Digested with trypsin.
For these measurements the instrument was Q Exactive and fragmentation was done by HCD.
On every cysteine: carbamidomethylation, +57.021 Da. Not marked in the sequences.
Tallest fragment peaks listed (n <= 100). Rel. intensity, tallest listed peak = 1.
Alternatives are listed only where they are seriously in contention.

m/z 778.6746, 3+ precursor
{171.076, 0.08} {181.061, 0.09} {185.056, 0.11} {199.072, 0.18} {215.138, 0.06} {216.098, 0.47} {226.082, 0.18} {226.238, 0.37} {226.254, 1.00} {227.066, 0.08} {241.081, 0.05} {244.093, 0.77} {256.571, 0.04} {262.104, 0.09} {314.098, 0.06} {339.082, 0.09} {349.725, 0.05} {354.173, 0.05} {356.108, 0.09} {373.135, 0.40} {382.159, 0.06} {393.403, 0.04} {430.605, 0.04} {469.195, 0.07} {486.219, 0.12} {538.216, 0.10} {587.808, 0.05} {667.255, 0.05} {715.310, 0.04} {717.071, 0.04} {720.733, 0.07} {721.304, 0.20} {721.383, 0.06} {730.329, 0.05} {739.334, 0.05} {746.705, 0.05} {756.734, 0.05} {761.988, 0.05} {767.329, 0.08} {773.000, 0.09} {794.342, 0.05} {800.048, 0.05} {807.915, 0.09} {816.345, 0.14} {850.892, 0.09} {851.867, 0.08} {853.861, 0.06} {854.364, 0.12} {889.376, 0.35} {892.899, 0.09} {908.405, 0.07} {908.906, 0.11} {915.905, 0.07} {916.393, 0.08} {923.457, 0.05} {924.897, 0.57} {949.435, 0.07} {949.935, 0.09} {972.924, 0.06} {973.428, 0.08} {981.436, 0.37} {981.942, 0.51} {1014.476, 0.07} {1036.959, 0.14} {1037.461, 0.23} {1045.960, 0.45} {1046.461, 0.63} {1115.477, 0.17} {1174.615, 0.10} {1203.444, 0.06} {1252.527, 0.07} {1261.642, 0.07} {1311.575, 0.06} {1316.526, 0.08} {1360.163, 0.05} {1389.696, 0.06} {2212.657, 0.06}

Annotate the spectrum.
216.098 -> a2+, 226.082 -> b2-H2O+, 227.066 -> b2-NH3+, 244.093 -> b2+, 262.104 -> y2+, 356.108 -> b3-NH3+, 373.135 -> b3+, 469.195 -> b4-NH3+, 486.219 -> b4+, 538.216 -> y4+, 667.255 -> y5+, 715.310 -> y11++, 773.000 -> precursor-NH3+++, 853.861 -> y13++, 854.364 -> y13++ M+1, 889.376 -> y14++, 892.899 -> y15-CH4SO++, 916.393 -> y15-NH3++, 924.897 -> y15++, 949.435 -> y16-CH4SO++, 949.935 -> y16-CH4SO++ M+1, 972.924 -> y16-NH3++, 973.428 -> y16-NH3++ M+1, 981.436 -> y16++, 981.942 -> y16++ M+1, 1036.959 -> b17++, 1037.461 -> b17++ M+1, 1045.960 -> y17++, 1046.461 -> y17++ M+1, 1203.444 -> y9+, 1252.527 -> y10-CH4SO+, 1316.526 -> y10+

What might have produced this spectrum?
NEELAANYLLDHM(ox)HEFEDQ
Confidence: very strong

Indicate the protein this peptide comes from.
Ubiquitin receptor RAD23d (RAD23D, Q84L30), residues 360 to 378 (shared; other genes: 2).

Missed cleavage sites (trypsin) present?
None present.

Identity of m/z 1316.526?
The signal at m/z 1316.526 is annotated y10+: the last 10 residues (LDHMHEFEDQ), charge 1+.

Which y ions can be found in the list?
y2, y4, y5, y9, y10, y11, y13, y14, y15, y16 and y17.